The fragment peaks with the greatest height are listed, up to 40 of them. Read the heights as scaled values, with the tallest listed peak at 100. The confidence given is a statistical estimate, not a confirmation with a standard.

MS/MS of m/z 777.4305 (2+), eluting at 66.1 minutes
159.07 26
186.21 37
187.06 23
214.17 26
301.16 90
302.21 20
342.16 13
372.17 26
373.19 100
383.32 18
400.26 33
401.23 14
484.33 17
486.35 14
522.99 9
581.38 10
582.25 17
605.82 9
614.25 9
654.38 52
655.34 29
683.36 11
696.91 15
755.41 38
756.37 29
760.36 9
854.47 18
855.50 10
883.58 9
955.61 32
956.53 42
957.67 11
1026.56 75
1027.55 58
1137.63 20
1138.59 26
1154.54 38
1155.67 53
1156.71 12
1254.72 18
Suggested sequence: SVNVQATVTPALPEK
Assignment confidence: firm, 99%
Close rivals: none in contention
Modifications: none; Formula: C68H116N18O23; Calculated mass: 1552.8461 Da; Precursor mass error: +0.2 ppm; Peptide ends: one end was not made by the enzyme
Annotated peaks:
159.07 26 a2
186.21 37 ?
187.06 23 b2
214.17 26 ?
301.16 90 b3
302.21 20 ?
342.16 13 ?
372.17 26 a4
373.19 100 y3
383.32 18 b4-NH3
400.26 33 b4
401.23 14 ?
484.33 17 ?
486.35 14 y4
522.99 9 ?
581.38 10 b6-H2O
582.25 17 b6-NH3
605.82 9 ?
614.25 9 ?
654.38 52 y6
655.34 29 y6 13C
683.36 11 b7-NH3
696.91 15 ?
755.41 38 y7
756.37 29 ?
760.36 9 ?
854.47 18 y8
855.50 10 y8 13C
883.58 9 ?
955.61 32 y9
956.53 42 ?
957.67 11 ?
1026.56 75 y10
1027.55 58 y10 13C
1137.63 20 y11-NH3
1138.59 26 ?
1154.54 38 y11
1155.67 53 ?
1156.71 12 ?
1254.72 18 ?

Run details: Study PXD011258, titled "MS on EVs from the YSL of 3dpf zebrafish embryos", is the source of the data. Taxonomy: Danio rerio. Recorded for this sample: material: extracellular vesicles. The peptides result from digestion with trypsin. Fragmentation by HCD; spectra measured on LTQ Orbitrap. Fragment m/z values are accurate only to about 0.5.